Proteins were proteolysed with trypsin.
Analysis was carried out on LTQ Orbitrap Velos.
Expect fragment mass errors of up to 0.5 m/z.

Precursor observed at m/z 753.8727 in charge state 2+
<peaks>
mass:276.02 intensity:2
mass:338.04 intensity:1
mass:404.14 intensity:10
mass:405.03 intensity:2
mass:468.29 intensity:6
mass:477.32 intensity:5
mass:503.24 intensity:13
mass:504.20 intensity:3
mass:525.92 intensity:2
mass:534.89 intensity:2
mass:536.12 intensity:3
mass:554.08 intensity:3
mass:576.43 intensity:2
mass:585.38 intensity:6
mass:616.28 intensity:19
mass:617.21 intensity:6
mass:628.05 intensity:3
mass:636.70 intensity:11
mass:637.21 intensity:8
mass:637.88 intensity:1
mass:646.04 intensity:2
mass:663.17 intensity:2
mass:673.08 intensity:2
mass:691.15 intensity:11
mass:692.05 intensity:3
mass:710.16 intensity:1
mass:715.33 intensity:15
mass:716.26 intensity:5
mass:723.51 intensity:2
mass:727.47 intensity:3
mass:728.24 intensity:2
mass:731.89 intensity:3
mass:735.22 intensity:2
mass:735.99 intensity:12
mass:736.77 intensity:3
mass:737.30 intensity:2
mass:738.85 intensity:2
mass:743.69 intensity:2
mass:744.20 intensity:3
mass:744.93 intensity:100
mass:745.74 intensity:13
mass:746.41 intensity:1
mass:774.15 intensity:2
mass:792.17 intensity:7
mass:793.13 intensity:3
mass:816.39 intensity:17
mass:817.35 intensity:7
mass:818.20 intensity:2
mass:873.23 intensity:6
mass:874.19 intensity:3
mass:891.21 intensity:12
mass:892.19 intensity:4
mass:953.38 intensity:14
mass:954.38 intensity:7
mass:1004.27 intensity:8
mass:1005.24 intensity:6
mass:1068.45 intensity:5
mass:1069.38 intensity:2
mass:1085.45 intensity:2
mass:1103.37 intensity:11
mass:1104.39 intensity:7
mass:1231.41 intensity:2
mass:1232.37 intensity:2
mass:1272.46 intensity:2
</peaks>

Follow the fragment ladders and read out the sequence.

In neutral form, the 2+ precursor at m/z 753.8727 has a mass of 1505.731 Da.

Stepping through the y ions from the C-terminus, beginning from water plus a proton (19.018):
y2 276.02: +257.00 = a gap consistent with A + W, or E + K/Q, or R + T
y3 404.14: +128.12 = K/Q
y4 503.24: +99.10 = V
y5 616.28: +113.04 = L/I
y6 715.33: +99.05 = V
y7 816.39: +101.06 = T
y8 953.38: +136.99 = H
y9 1068.45: +115.07 = D
How far from the last y ion to MH+? 438.29 = a stretch of undetermined residues

b series, read from the N-terminus, starting from a proton (1.007):
b(n) 338.04: +337.03 = a stretch of undetermined residues
b(n) 554.08: +216.04 = a gap consistent with C + L/I, or D + T, or E + S
b(n) 691.15: +137.07 = H
b(n) 792.17: +101.02 = T
b(n) 891.21: +99.04 = V
b(n) 1004.27: +113.06 = L/I
b(n) 1103.37: +99.10 = V
b(n) 1231.41: +128.04 = K/Q
Going from the last b ion to the whole peptide (MH+ minus water): 257.32 = a gap consistent with A + W, or E + K/Q, or R + T

Given the precursor mass, the b ion at 338.04 and the y ion at 1068.45 break bonds that are 101.26 apart: T

These steps get as far as {337.03}TDHTVLV(K/Q){257.00}, leaving the gaps open. L stands for leucine or isoleucine, which have the same mass.

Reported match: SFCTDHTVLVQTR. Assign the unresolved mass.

SFC weighs 337.110, for the gap of 337.03.
TR weighs 257.149, for the gap of 257.00.
The whole peptide comes to 1505.730 Da, against 1505.731 measured.

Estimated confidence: secure
Labelled peaks: prec-18^2 = 744.93; y5 = 616.28; y7 = 816.39; y6 = 715.33; y8 = 953.38; y4 = 503.24; b8 = 891.21; y11^2 = 636.70; b10 = 1103.37; b6 = 691.15; y3 = 404.14; b9 = 1004.27; b7 = 792.17; y8 13C = 954.38; y7 13C = 817.35; b10 13C = 1104.39; y5 13C = 617.21; b8-18 = 873.23; y10^2 = 585.38; b9 13C = 1005.24; y8^2 = 477.32; y6 13C = 716.26; y9 = 1068.45; b8 13C = 892.19; b6 13C = 692.05; b5 = 554.08; y4 13C = 504.20; b7 13C = 793.13; b8-18 13C = 874.19; b5-18 = 536.12; b11 = 1231.41; y3 13C = 405.03; y9 13C = 1069.38; y9^2 = 534.89; a6 = 663.17; b7-18 = 774.15; b11 13C = 1232.37; y2 = 276.02; b3 = 338.04